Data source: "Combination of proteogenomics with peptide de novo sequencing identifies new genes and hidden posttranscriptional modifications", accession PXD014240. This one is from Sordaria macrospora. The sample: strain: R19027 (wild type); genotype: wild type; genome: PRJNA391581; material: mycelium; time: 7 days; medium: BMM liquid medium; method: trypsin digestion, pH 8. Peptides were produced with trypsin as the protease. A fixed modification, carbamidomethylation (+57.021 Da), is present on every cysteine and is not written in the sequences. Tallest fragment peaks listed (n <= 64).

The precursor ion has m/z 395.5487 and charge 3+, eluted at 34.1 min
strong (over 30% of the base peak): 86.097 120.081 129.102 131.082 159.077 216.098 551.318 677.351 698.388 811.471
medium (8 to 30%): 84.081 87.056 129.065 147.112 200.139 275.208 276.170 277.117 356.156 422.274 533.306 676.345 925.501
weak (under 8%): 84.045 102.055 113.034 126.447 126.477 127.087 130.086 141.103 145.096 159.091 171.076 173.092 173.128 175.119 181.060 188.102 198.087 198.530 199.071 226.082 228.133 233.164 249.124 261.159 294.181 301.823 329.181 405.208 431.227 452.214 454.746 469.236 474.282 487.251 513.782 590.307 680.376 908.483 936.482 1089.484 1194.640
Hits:
- SATNLFEFKK (confidence 0.99)
Precursor mass error: +0.5 ppm; Explained intensity: 85%; Bonds covered: 7 of 9; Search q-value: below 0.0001; From protein: Peptidyl-prolyl cis-trans isomerase-like 1 (SMACR_08479, A0A8S8ZM79); Protein's organism: Sordaria macrospora; Neutral mass: 1183.624 Da
Fragment annotation: imm. E-H2O = 84.045, imm. K-NH3 = 84.081, imm. L/I = 86.097, imm. N = 87.056, imm. E = 102.055, imm. F = 120.081, y1-H2O = 129.102, y1-NH3 = 130.086, a2 = 131.082, internal-AT-CO = 145.096, y1 = 147.112, b2 = 159.077, internal-AT = 173.092, internal-TN-CO = 188.102, internal-TN-H2O = 198.087, internal-NL-CO = 200.139, internal-TN = 216.098, internal-NL = 228.133, internal-LF-CO = 233.164, internal-FE-CO = 249.124, internal-LF = 261.159, y2 = 275.208, internal-FK = 276.170, internal-FE = 277.117, internal-TNL = 329.181, b4-H2O = 356.156, y3 = 422.274, y7-NH3²⁺ = 454.746, b5-H2O = 469.236, b5 = 487.251, y8²⁺ = 513.782, y4-H2O = 533.306, y4 = 551.318, y5-H2O = 680.376, y5 = 698.388, y6 = 811.471, y7-NH3 = 908.483